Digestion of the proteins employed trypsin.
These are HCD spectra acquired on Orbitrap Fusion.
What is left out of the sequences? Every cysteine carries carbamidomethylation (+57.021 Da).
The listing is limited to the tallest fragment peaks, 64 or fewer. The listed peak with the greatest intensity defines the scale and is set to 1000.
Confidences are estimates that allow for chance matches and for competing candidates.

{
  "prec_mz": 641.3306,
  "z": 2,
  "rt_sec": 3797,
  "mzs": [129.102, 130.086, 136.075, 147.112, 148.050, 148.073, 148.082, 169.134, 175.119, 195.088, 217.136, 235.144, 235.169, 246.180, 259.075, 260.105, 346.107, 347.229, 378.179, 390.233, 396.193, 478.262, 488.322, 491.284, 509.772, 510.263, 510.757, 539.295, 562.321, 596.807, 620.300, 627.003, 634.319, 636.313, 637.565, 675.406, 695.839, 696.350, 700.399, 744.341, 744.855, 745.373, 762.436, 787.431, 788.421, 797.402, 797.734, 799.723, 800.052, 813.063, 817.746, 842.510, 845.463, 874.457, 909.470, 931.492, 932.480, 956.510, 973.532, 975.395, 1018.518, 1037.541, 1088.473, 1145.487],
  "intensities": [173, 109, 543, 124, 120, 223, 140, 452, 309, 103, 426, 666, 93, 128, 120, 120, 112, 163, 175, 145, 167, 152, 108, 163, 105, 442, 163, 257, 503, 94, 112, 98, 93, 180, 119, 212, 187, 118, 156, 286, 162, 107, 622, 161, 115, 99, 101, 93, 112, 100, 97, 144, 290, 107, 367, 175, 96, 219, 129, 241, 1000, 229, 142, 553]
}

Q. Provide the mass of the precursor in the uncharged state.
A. Computed: 1280.647 Da. Method: (m/z − 1.00728) × 2.

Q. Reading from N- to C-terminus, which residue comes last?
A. Lysine, symbol K.

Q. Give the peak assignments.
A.
129.10,y1-H2O
130.09,y1-NH3
147.11,y1
217.14,a2
246.18,y2
390.23,y4
491.28,y5
510.26,y10-H2O^2
510.76,y10-NH3^2
562.32,y6
675.41,y7
762.44,y8
909.47,y9
973.53,y10-CH4SO
1037.54,y10

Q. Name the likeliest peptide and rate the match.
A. LMQM(+15.99)SLATSGVK
Confidence in the match: almost certain, 99%

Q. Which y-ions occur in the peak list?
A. y1, y2, y4, y5, y6, y7, y8, y9 and y10.

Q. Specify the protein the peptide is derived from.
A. Angiomotin (AMOT, Q4VCS5), residues 178 to 189.

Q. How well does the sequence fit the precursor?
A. The m/z should be 641.3307 in theory, so the error is -0.2 ppm.